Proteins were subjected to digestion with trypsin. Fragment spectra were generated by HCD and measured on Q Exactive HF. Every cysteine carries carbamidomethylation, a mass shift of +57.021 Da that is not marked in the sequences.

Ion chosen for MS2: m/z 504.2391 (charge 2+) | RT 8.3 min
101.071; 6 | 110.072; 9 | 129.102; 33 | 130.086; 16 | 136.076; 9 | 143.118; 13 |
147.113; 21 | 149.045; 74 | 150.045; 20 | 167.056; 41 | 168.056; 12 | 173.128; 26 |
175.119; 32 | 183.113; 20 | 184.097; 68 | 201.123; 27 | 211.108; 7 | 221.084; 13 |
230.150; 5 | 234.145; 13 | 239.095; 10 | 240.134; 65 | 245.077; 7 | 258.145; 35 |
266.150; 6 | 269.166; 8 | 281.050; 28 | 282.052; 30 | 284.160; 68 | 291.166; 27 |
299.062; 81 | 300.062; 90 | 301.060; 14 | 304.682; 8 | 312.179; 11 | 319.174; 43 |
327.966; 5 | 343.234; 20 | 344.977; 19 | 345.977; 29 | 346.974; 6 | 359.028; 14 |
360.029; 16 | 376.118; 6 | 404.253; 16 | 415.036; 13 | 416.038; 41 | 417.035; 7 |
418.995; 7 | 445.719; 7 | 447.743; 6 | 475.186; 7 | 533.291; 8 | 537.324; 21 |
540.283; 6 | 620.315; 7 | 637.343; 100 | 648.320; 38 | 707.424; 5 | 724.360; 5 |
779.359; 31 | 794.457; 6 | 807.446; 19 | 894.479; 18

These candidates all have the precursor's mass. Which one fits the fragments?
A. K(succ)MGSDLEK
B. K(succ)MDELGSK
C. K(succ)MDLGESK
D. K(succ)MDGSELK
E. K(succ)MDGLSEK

Option B: K(succ)MDELGSK.

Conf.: secure
Assignments: [(147.113, "y1 +K"), (234.145, "y2 +S"), (291.166, "y3 +G"), (404.253, "y4 +L"), (533.291, "y5 +E"), (648.320, "y6 +D"), (779.359, "y7 +M"), (475.186, "b3 +K(succ)MD"), (129.102, "y1-18"), (130.086, "y1-17"), (258.145, "y5-18^2+"), (201.123, "a1")]